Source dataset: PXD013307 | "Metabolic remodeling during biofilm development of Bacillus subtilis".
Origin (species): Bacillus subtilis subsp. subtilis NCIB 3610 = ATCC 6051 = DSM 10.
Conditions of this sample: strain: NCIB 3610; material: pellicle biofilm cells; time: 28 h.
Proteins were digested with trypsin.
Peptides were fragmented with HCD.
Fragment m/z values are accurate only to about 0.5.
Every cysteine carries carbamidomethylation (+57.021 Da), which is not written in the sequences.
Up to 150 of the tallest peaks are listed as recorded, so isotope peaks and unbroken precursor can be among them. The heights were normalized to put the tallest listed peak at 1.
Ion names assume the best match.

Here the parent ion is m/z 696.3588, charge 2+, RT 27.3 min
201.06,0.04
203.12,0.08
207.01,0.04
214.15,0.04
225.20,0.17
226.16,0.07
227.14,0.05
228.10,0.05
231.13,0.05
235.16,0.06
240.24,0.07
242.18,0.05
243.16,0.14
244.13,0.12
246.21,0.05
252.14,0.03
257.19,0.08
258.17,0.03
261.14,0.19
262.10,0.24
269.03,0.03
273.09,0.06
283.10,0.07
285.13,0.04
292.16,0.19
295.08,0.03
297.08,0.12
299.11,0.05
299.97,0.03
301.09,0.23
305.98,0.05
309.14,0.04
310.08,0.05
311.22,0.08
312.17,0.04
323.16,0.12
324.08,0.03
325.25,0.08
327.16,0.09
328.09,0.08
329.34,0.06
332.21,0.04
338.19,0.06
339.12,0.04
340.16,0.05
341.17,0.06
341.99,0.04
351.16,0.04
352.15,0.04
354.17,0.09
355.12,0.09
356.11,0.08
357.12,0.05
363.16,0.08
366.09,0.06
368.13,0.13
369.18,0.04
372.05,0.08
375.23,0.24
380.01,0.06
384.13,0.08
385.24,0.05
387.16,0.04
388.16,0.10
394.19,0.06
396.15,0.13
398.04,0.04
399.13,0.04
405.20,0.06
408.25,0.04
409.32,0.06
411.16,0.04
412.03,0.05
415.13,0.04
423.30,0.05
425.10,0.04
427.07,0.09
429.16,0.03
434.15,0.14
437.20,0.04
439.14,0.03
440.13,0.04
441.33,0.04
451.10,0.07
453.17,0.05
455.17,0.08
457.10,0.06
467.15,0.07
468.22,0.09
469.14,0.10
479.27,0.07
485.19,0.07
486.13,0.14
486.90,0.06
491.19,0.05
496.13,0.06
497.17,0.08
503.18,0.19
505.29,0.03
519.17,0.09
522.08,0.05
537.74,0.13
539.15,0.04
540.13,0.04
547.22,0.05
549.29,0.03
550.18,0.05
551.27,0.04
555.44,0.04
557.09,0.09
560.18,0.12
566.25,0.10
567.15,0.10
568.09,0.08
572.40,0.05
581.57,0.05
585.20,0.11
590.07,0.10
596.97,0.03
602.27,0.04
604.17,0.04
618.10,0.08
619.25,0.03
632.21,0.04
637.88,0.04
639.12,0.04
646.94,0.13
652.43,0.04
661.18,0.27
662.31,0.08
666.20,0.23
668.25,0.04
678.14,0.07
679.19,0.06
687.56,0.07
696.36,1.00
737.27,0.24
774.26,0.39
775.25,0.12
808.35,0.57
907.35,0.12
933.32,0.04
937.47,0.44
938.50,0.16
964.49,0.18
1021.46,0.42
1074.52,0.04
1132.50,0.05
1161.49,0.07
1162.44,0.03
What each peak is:
mz,ion
203.12,a2
231.13,b2
387.16,y3-NH3
427.07,a4
437.20,b4-H2O
455.17,b4
503.18,y4
560.18,y5
590.07,a5
618.10,b5
619.25,b5 M+1
646.94,y11++
661.18,y6
662.31,y6 M+1
774.26,y7
775.25,y7 M+1
937.47,y8
938.50,y8 M+1
1074.52,y9
1161.49,y10
1162.44,y10 M+1
Rank 1: VMSHYLTGVQTR
Reliability: 0.99
Mass error: +0.2 ppm; Protein: Assimilatory nitrate reductase catalytic subunit (nasC, P42434); Position in protein: 604-615; Observed mass: 1390.703 Da; Order taken from the database: V9-R12